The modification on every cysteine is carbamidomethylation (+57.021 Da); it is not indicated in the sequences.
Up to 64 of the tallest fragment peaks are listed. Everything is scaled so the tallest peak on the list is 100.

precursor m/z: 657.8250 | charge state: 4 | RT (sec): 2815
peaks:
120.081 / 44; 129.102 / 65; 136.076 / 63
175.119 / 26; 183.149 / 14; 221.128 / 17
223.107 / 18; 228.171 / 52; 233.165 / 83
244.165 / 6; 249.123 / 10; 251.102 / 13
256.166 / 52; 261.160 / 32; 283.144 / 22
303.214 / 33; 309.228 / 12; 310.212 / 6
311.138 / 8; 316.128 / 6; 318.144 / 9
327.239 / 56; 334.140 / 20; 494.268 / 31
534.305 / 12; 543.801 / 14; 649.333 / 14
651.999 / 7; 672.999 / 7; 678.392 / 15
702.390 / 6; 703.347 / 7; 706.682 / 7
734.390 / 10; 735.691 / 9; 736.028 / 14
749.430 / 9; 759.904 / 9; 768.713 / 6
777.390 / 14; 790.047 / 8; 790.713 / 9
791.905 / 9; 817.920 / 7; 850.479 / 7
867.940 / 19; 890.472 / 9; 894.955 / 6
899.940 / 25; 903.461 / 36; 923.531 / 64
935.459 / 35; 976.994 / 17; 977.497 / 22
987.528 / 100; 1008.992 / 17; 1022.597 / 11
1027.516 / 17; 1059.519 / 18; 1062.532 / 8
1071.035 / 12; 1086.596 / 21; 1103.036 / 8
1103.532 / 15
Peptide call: LFYSTFATDDRKEGM[Oxidation]TAFVEKR [99%]
Modified residues: oxidation on M15
Calculated monoisotopic mass: 2627.2690 Da
Mass error: +0.7 ppm
Source protein: Enoyl-CoA hydratase, mitochondrial (ECHS1, P30084)
Order taken from the database: L1-F2, T8-D9, R11-M15, F18-E20
Fragment assignments: 175.119 y1; 303.214 y2; 678.392 y5; 749.430 y6; 850.479 y7; 734.390 y12++; 791.905 y13++; 899.940 y15++; 935.459 y16++; 1008.992 y17++; 672.999 y17+++; 1059.519 y18++; 706.682 y18+++; 1103.036 y19++; 735.691 y19+++; 790.047 y20+++; 261.160 b2; 702.390 y12-CH4SO++; 759.904 y13-CH4SO++; 867.940 y15-CH4SO++; 903.461 y16-CH4SO++; 976.994 y17-CH4SO++; 1027.516 y18-CH4SO++; 1071.035 y19-CH4SO++; 233.165 a2; 120.081 Imm-F; 136.076 Imm-Y; 736.028 y19+++ isotope; 977.497 y17-CH4SO++ isotope; 1103.532 y19++ isotope

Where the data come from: organism=Homo sapiens. The sample: clinical group: histologically normal; time: fetal; material: ovary; extract: basic reversed-phase peptide fractionation; method: basic reversed-phase fractionation, LTQ Orbitrap Elite; fraction: 02. The protease here was trypsin. Fragmented by HCD.